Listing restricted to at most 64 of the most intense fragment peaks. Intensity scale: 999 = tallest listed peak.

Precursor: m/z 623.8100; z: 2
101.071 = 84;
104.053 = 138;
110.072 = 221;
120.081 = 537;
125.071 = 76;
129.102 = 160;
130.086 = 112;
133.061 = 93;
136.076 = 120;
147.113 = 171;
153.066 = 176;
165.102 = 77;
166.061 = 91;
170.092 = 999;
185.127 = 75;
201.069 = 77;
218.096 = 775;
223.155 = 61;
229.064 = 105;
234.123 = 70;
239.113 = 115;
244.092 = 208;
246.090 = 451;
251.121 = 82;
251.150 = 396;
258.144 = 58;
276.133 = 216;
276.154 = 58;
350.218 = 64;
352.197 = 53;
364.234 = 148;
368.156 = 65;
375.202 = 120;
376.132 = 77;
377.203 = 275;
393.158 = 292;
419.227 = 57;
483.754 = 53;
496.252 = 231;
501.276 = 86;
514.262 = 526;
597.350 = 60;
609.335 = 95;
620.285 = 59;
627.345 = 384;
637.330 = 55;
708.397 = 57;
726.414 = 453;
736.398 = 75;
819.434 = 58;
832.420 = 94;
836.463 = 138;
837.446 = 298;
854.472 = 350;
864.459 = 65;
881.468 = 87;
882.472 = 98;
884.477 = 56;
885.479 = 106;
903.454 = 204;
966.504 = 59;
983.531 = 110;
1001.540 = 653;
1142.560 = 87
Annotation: a2 at 218.10; y8 at 1001.54; imm(F) at 120.08; y4 at 514.26; y6 at 726.41; b2 at 246.09; internal-IH at 251.15; y5 at 627.35; y7 at 854.47; y7-NH3 at 837.45; b3 at 393.16; y3 at 377.20; y4-H2O at 496.25; imm(H) at 110.07; internal-FQ at 276.13; y1 at 147.11; y1-H2O at 129.10; imm(M) at 104.05; y7-H2O at 836.46; internal-FQV at 375.20; internal-HT at 239.11; y1-NH3 at 130.09; y8-H2O at 983.53; b2-NH3 at 229.06; y5-H2O at 609.34; y8++ at 501.28; imm(Q) at 101.07; b3-NH3 at 376.13; internal-HTE at 368.16; internal-VIH at 350.22; internal-IH-CO at 223.16; b5 at 620.29; y2 at 276.15; y2-H2O at 258.14; y6-H2O at 708.40; y7-NH3++ at 419.23; internal-IHT at 352.20
Peptide call: NMFQVIHTEK
Estimated confidence: probable, 90%
Lower-ranked matches: none close
Modifications: none
Intensity explained: 70%
Backbone bonds with an ion: 8 of 9
Protein: Ras GTPase-activating protein 2 (RASA2, Q15283)
Species: Homo sapiens
Neutral mass: 1245.605 Da

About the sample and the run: Species sampled: Homo sapiens. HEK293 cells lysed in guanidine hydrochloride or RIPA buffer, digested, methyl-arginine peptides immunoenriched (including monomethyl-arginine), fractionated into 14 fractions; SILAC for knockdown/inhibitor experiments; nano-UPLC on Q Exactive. Sample details: strain: HEK293; material: cells; extract: total proteome; method: SILAC labelling; fraction: 09. Digestion was done with trypsin. Fragmentation technique: HCD.